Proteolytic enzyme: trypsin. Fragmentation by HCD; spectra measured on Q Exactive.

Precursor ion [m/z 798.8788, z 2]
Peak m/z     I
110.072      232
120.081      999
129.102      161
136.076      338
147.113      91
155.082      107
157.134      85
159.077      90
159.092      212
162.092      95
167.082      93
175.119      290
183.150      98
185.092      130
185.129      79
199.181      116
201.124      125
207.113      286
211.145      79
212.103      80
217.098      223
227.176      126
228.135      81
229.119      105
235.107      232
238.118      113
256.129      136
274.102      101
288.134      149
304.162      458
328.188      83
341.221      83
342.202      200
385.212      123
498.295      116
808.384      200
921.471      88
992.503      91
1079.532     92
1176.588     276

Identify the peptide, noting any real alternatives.
- FSADPSAIFEIDER: 0.99

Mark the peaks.
y1 175.12
y2 304.16
y6 808.38
y7 921.47
y8 992.50
y9 1079.53
y10 1176.59
b2 235.11
b2-18 217.10
b3-18 288.13
a2 207.11
internal AI-28 157.13
internal SA 159.08
internal PS-18 167.08
internal PS 185.09
internal AI 185.13
internal ID-28 201.12
internal ID 229.12
internal PSA-18 238.12
internal PSA 256.13
internal SAD 274.10
imm. F 120.08

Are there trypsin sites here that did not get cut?
There are none.